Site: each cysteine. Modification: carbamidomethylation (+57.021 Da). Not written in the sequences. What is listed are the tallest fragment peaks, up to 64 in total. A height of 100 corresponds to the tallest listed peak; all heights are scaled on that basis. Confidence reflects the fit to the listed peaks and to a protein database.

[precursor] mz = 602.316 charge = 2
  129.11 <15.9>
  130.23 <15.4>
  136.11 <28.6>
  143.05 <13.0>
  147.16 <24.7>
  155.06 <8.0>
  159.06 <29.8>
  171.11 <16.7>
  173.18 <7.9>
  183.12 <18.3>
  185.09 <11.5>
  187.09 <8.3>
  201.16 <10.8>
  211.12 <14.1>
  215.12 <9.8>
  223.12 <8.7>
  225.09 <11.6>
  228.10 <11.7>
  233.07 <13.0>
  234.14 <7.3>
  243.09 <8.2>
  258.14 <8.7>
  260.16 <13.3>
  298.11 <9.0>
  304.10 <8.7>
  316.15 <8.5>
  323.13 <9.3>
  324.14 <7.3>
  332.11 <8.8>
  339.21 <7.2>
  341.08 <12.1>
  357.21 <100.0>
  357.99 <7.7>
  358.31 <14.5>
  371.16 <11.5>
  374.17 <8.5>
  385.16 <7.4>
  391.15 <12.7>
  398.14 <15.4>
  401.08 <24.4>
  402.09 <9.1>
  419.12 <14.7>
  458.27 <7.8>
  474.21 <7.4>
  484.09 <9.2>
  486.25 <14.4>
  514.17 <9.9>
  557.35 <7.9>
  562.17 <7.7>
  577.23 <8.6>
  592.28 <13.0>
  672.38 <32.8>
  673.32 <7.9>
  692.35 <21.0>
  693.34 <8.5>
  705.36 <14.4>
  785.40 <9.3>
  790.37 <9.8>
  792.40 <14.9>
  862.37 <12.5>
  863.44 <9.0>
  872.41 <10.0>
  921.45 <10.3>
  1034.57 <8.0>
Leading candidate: [Gln->pyro-Glu]-QGYSIDSIPLK
Probability: 0.99
Close rivals: none in contention
Modified residues: cyclisation to pyroglutamate on the N-terminus | Formula: C55H86N12O18 | Share of listed intensity explained: 39% | Bond coverage: 7 of 10 | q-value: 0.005 | Protein: Cyanophycin synthetase (Tery_1965, Q113V7) | Order not shown by the fragments: Q1-Y3, S7-I8
Marked peaks:
y1-H2O	129.11
immonium Y	136.11
y1	147.16
y2	260.16
a3	304.10
b3	332.11
y3-H2O	339.21
y3	357.21
a4	391.15
b4-H2O	401.08
b4	419.12
b5-H2O	514.17
y5	557.35
y6	672.38
y6 M+1	673.32
y7	785.40
y8	872.41

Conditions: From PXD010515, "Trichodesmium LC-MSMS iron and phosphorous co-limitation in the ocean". Material from Trichodesmium erythraeum IMS101 was analysed. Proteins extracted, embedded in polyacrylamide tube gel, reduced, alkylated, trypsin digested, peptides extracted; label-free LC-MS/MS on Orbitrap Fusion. The proteins were cleaved with trypsin. Recorded on Orbitrap Fusion. Fragment tolerance: 0.5 m/z.